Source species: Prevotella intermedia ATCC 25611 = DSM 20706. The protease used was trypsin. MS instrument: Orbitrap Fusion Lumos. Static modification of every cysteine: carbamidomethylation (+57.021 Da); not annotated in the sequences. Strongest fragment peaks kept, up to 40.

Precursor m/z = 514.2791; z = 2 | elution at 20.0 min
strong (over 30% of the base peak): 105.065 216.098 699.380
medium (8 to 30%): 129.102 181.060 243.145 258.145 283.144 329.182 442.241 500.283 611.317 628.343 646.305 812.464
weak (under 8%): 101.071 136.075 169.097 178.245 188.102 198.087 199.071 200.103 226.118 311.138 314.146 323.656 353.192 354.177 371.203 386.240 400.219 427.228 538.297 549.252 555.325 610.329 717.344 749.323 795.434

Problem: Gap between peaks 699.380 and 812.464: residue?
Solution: The distance between the peaks is 113.084, which fits the residue mass of leucine or isoleucine (L/I), 113.084.

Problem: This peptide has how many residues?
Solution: 10 amino acid residues.

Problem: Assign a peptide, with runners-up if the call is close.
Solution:
1. SQLAQNKPAA: 0.99

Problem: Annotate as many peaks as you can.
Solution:
101.071: imm Q
169.097: int(PA)
188.102: a2
198.087: b2-H2O
199.071: b2-NH3
200.103: int(AQ)
216.098: b2
243.145: int(NK)
258.145: y3
314.146: int(AQN)
329.182: b3
371.203: int(QNK)
386.240: y4
400.219: b4
427.228: int(LAQN)
442.241: int(AQNK)
500.283: y5
611.317: y6-NH3
628.343: y6
699.380: y7
795.434: y8-NH3
812.464: y8

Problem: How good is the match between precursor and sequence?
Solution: m/z calculated: 514.2802. Resulting error: -2.1 ppm.